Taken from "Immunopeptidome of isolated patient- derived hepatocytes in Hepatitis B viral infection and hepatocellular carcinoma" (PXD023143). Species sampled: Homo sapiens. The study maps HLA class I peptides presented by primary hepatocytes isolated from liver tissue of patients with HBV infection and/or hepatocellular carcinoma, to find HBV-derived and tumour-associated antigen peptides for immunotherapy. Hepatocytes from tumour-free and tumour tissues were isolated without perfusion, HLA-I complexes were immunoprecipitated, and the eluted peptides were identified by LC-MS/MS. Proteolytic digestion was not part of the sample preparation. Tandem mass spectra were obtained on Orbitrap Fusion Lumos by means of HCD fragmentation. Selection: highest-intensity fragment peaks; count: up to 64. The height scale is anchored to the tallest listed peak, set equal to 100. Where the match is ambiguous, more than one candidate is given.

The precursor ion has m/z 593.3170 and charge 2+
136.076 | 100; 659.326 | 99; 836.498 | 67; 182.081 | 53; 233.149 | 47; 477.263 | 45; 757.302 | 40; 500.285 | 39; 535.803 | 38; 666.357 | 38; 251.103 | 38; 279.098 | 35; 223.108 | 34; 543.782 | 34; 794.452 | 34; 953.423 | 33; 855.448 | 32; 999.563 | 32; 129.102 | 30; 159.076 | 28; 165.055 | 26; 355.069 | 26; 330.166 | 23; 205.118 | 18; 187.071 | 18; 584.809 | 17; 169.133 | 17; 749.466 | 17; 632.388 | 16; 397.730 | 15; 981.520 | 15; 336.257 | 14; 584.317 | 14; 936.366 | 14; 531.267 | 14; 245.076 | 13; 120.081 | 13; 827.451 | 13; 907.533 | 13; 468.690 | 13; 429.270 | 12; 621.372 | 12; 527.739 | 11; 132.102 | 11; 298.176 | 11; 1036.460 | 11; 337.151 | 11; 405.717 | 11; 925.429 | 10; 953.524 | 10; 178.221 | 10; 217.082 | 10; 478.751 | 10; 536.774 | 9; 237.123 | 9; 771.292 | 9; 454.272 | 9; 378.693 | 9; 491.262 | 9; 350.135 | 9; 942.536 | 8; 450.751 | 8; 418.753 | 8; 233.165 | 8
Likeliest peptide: DAYSKRFISV
Chance of being right: 99%
Lower-ranked matches: none
Modifications: none; Formula: C54H84N14O16; Error: +0.4 ppm; Explained intensity: 32%; Cleavages seen: 6 of 9; Measured neutral mass: 1184.619 Da
Fragment assignments: 205.118 [y2]; 621.372 [y5]; 749.466 [y6]; 836.498 [y7]; 418.753 [y7^2+]; 999.563 [y8]; 500.285 [y8^2+]; 535.803 [y9^2+]; 187.071 [b2]; 350.135 [b3]; 981.520 [b8]; 491.262 [b8^2+]; 159.076 [a2]; 953.524 [a8]; 584.317 [p-18^2+]; 584.809 [p-17^2+]; 120.081 [F immonium]; 136.076 [Y immonium]